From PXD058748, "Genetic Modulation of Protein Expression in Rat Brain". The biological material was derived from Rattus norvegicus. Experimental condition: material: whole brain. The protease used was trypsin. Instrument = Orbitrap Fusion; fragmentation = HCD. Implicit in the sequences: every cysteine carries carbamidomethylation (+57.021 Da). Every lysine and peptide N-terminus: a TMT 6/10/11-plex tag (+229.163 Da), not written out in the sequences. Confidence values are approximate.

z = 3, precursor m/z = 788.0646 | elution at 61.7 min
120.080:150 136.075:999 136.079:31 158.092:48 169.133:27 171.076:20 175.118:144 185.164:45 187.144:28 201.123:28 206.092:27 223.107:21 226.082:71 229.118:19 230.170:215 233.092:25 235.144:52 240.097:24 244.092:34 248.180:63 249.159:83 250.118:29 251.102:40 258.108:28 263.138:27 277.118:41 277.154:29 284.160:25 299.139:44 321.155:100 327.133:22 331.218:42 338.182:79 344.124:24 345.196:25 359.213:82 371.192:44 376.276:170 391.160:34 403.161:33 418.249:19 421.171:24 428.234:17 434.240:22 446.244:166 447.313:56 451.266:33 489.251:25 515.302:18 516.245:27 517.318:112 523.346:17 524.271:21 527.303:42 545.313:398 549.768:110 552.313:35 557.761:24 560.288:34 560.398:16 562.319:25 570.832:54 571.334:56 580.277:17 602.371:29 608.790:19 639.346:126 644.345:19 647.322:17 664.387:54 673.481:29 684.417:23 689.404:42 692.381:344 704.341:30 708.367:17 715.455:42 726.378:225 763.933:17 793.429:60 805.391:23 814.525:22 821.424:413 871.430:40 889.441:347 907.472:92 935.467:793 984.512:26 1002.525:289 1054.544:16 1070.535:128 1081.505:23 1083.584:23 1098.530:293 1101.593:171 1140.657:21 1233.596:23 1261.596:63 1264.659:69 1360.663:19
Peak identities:
immonium F	120.08
immonium Y	136.08
y1-NH3	158.09
y1	175.12
internal-YS-CO	223.11
internal-EN-H2O	226.08
intact tag	230.17
internal-YS-H2O	233.09
internal-YV-CO	235.14
internal-EN	244.09
internal-IY-CO	249.16
internal-YS	251.10
internal-YV	263.14
internal-FE	277.12
internal-IY	277.15
internal-YY-CO	299.14
y2-NH3	321.16
internal-YY	327.13
a1	331.22
y2	338.18
b1	359.21
internal-FEN	391.16
a2	418.25
b2-H2O	428.23
y3-NH3	434.24
b2	446.24
y3	451.27
a3	517.32
b3-H2O	527.30
b3	545.31
y4	552.31
y5	639.35
a4	664.39
b4	692.38
y6-H2O	708.37
y6	726.38
a5	793.43
b5	821.42
y7-H2O	871.43
y7	889.44
a6	907.47
b6	935.47
y8-H2O	984.51
y8	1002.53
a7	1070.54
b7-NH3	1081.51
y9-H2O	1083.58
b7	1098.53
y9	1101.59
a8	1233.60
b8	1261.60
y10	1264.66
b9	1360.66
Leading candidate: ESVFENYYVIYSSTLYR - near certain, 99%
Monoisotopic mass: 2361.1732 Da
Error: -0.5 ppm
Intensity explained: 81%
Bonds covered: 16 of 16
Protein: Fibroblast growth factor 12 (Fgf12, P61150)
Protein positions: 149-165